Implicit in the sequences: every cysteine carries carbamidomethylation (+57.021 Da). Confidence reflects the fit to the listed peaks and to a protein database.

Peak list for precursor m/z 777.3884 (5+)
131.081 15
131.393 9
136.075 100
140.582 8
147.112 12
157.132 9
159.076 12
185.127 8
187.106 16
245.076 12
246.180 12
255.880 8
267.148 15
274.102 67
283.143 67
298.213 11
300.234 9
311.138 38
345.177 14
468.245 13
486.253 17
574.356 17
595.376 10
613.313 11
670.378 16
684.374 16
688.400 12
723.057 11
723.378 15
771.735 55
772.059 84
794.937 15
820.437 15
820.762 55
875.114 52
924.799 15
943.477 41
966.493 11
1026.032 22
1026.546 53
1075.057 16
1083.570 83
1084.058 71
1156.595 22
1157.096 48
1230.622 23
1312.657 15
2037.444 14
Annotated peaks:
136.075  Imm-Y
1083.570  y20^2
274.102  b3
283.143  internal-FY-CO
771.735  y21^3
820.762  y22^3
875.114  y23^3
1157.096  y21^2
311.138  internal-FY
1230.622  y22^2
1026.032  y19^2
486.253  b5
574.356  y6
670.378  b7
684.374  y19^3
1075.057  y20-NH3^2
131.081  a2
794.937  y15^2
468.245  b5-H2O
246.180  y2
159.076  b2
147.112  y1
245.076  internal-DE
298.213  internal-LAL
157.132  internal-LA-CO
185.127  internal-LA
Possible peptides: {"SADVLALADEAGFYFFN(+0.98)GNYKVDSPKNFNIAGTVVK": "tentative, 50%", "SADVLALADEAGFYFFNGN(+0.98)YKVDSPKNFNIAGTVVK": "speculative, 30%"}
Protein match: ADAMTS-like protein 2 (Adamtsl2, Q7TSK7); Residues: 250-285; Precursor neutral mass: 3881.906 Da

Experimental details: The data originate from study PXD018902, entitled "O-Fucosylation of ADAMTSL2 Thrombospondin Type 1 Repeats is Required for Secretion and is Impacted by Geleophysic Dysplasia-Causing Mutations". Species sampled: Mus musculus. Sample conditions: strain: HEK293T (expression host); material: purified recombinant ADAMTSL2-Myc-6xHis protein. enzyme=trypsin. Acquisition: HCD on Q Exactive.